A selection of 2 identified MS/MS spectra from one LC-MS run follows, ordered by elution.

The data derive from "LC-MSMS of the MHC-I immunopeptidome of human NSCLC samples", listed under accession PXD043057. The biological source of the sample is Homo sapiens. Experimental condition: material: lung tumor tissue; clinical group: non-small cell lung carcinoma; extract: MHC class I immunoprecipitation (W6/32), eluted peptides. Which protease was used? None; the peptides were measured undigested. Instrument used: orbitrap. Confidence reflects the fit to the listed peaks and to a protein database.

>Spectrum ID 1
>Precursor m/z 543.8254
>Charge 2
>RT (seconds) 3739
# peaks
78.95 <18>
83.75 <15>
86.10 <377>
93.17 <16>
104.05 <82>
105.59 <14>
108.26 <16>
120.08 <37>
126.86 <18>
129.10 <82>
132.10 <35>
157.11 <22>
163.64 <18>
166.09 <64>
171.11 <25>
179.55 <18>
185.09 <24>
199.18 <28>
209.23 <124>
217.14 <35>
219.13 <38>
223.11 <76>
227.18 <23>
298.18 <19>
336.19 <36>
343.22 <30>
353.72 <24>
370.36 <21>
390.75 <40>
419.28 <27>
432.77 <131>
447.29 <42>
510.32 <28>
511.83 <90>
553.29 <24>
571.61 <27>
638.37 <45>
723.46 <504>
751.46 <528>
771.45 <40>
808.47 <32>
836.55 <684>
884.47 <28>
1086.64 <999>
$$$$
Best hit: RPAGKGAIIGF (prob. 95%)
Interpreted peaks: 86.10: L/I immonium; 120.08: F immonium; 166.09: y1; 223.11: y2; 336.19: y3; 432.77: b9(2+); 510.32: b5; 638.37: b7; 723.46: a8; 751.46: b8; 1086.64: p

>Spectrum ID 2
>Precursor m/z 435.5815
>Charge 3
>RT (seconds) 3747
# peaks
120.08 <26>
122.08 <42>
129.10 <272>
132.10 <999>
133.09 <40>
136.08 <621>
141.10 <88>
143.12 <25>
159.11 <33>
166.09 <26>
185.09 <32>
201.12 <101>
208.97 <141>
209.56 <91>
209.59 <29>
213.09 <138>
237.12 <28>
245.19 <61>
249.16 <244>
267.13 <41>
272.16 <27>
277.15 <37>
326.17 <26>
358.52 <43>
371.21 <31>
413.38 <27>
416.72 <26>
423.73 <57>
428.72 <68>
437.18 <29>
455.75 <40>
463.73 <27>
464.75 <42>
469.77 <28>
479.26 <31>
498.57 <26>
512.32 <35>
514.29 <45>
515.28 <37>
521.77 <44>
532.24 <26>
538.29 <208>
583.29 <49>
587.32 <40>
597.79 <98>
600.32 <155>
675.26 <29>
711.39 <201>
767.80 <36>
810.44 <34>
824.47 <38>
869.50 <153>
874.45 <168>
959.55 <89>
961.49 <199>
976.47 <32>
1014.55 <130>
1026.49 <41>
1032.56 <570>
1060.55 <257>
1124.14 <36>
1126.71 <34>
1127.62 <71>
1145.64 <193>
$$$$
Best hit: SPRQNKYSVLL (prob. 95%)
Interpreted peaks: 132.10: y1; 136.08: Y immonium; 185.09: b2; 245.19: y2; 428.72: b7-H2O(2+); 521.77: b9-H2O(2+); 583.29: b5; 587.32: b10(2+); 711.39: b6; 874.45: b7; 961.49: b8; 1032.56: a9; 1060.55: b9